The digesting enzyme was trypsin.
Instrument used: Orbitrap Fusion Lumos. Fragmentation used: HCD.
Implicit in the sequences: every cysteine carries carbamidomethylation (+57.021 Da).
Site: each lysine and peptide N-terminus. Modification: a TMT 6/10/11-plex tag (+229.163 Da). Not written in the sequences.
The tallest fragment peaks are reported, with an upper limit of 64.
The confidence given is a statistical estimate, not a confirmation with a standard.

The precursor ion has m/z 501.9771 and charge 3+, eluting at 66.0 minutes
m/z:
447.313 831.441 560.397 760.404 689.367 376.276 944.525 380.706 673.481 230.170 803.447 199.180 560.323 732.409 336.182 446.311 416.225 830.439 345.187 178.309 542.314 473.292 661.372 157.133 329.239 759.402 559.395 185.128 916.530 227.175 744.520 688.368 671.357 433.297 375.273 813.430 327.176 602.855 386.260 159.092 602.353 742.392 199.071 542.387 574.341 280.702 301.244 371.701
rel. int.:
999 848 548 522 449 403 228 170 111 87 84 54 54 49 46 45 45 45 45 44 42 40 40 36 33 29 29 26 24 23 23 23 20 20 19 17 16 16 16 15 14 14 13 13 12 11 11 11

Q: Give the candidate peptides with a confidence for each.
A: {"VGSSEAALLAK": "high"}

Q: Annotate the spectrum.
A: 447.31 is y_2, 831.44 is b_7, 560.40 is y_3, 760.40 is b_6, 689.37 is b_5, 376.28 is y_1, 944.53 is b_8, 673.48 is y_4, 230.17 is whole tag, 803.45 is a_7, 199.18 is int(LL-CO), 560.32 is b_4, 732.41 is a_6, 542.31 is b_4-H2O, 473.29 is b_3, 661.37 is a_5, 157.13 is int(AL-CO), 329.24 is b_1, 185.13 is int(AL), 916.53 is a_8, 227.18 is int(LL), 744.52 is y_5, 671.36 is b_5-H2O, 813.43 is b_7-H2O, 386.26 is b_2, 742.39 is b_6-H2O, 542.39 is y_3-H2O, 280.70 is y_3^2, 301.24 is a_1

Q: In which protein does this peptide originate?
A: Large ribosomal subunit protein uL10z (RPP0A, O04204), residues 170 to 180; it is shared, with other genes numbering 6.

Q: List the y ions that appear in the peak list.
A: y1, y2, y3, y4 and y5.